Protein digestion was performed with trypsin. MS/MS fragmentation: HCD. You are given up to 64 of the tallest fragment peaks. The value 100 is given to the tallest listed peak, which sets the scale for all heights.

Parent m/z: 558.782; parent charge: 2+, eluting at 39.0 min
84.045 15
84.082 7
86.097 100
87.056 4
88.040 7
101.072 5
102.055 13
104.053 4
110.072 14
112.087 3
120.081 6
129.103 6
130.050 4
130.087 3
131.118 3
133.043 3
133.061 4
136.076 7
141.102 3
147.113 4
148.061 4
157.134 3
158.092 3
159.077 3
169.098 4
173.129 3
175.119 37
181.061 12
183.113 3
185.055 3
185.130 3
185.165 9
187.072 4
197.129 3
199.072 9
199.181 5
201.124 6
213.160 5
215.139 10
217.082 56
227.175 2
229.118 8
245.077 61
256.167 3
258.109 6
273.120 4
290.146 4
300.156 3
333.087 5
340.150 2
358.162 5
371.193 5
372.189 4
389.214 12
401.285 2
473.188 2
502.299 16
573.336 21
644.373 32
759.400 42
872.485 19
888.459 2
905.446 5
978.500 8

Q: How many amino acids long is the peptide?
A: Residues: 10.

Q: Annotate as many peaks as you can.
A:
- y1, 175.12
- y2, 290.15
- y3, 389.21
- y4, 502.30
- y5, 573.34
- y6, 644.37
- y7, 759.40
- y8, 872.49
- b2, 245.08
- b3, 358.16
- b4, 473.19
- y1-NH3, 158.09
- y2-NH3, 273.12
- y3-NH3, 372.19
- b3-H2O, 340.15
- a1, 88.04
- a2, 217.08
- int AI-CO, 157.13
- int DA-CO, 159.08
- int AI, 185.13
- int IV-CO, 185.17
- int DA, 187.07
- int LD-CO, 201.12
- int IV, 213.16
- int LD, 229.12
- int AAI, 256.17
- int DAA, 258.11
- int LDA, 300.16
- int LDAA, 371.19
- immonium E-H2O, 84.05
- immonium L/I, 86.10
- immonium E, 102.06
- immonium R-NH3, 112.09

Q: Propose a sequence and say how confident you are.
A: DELDAAIVDR - 0.99

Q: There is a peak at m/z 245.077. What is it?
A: The identity of the m/z 245.077 peak is b2: the first 2 residues (DE), charge 1+.